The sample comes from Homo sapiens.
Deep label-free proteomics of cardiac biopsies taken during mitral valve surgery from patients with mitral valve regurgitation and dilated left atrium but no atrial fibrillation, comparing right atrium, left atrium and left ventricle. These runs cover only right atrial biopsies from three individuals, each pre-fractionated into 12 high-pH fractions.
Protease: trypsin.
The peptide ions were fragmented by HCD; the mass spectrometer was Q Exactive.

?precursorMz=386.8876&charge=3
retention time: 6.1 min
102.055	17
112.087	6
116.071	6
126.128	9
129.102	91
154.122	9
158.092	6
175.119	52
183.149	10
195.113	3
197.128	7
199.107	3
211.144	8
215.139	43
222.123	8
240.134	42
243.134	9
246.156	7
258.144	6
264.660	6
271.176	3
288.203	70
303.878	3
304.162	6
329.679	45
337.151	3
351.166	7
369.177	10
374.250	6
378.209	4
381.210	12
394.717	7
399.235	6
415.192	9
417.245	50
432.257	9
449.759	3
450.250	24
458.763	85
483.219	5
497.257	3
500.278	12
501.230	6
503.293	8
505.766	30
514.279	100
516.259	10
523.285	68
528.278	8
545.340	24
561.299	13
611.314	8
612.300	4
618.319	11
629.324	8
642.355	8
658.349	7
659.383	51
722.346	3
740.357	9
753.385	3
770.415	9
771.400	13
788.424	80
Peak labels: {"175.119": "y1 +R", "288.203": "y2 +L", "417.245": "y3 +E", "545.340": "y4 +K", "659.383": "y5 +N", "788.424": "y6 +E", "394.717": "y6^2", "458.763": "y7^2 +K", "523.285": "y8^2 +E", "243.134": "b2 +LE", "158.092": "y1-17", "271.176": "y2-17", "399.235": "y3-18", "264.660": "y4-17^2", "642.355": "y5-17", "770.415": "y6-18", "771.400": "y6-17", "449.759": "y7-18^2", "450.250": "y7-17^2", "514.279": "y8-18^2", "215.139": "a2", "381.210": "prec-17^3", "240.134": "int EK-18", "258.144": "int EK", "501.230": "int EKEN", "102.055": "imm E", "112.087": "imm R-17"}
Leading candidate: LEKENKELR
Estimated confidence: 0.99
Not ruled out: none close
Calculated monoisotopic mass: 1157.6404 Da | Precursor mass error: +0.5 ppm | Explained intensity: 67% | Bonds covered: 8 of 8 | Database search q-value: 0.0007 | Protein: Dynamin-like GTPase OPA1, mitochondrial (OPA1, O60313) | Protein's organism: Homo sapiens | Observed mass: 1157.641 Da